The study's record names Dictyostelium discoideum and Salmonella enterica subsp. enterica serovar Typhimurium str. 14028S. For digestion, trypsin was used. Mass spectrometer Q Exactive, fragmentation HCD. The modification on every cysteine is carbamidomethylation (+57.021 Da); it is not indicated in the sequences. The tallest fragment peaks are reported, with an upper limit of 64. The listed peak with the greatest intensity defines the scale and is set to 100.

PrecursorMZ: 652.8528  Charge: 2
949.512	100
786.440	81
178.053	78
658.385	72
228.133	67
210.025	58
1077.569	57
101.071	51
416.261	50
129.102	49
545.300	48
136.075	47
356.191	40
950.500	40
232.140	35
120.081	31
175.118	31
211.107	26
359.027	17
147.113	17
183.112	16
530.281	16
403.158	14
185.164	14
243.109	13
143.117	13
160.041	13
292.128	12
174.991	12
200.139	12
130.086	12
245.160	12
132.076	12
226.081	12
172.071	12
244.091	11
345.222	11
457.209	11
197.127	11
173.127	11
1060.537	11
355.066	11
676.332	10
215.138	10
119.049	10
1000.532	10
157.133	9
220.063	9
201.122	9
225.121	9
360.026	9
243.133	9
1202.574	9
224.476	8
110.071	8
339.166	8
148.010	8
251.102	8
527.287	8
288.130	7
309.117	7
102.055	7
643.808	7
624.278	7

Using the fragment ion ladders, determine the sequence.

For precursor m/z 652.8528 and charge 2+: neutral mass 1303.691 Da.

y ladder from the C-terminus, baseline water + proton = 19.018:
y1 175.118: +156.100 = R
y2 232.140: +57.022 = G
y3 345.222: +113.082 = L/I
y4 416.261: +71.039 = A
y5 545.300: +129.039 = E
y6 658.385: +113.085 = L/I
y7 786.440: +128.055 = Q
y8 949.512: +163.072 = Y
y9 1077.569: +128.057 = Q
What is left from the last y ion to MH+: 227.13 = a gap (could be A + R, or L/I + N, or Q + V, in either order)

b series, read from the N-terminus, beginning at a proton (1.007):
b2 228.133: +227.126 = a gap (could be A + R, or L/I + N, or Q + V, in either order)
b3 356.191: +128.058 = Q

What the steps support is {227.126}QYQLEALGR; they leave the rest open. I and L are not distinguished.

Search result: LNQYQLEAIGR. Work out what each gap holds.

- LN: calculated 227.127, observed 227.126
Its calculated mass is 1303.688 Da, and the precursor gives 1303.691.

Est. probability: 0.99
Assignments:
101.071  immonium Q
102.055  immonium E
136.075  immonium Y
175.118  y1+
200.139  a2+
211.107  b2-NH3+
215.138  int. LE-CO
225.121  int. LE-H2O
228.133  b2+
232.140  y2+
243.109  int. NQ
243.133  int. LE
292.128  int. QY
339.166  b3-NH3+
345.222  y3+
356.191  b3+
416.261  y4+
527.287  y5-H2O+
530.281  y9-H2O++
545.300  y5+
658.385  y6+
786.440  y7+
949.512  y8+
1060.537  y9-NH3+
1077.569  y9+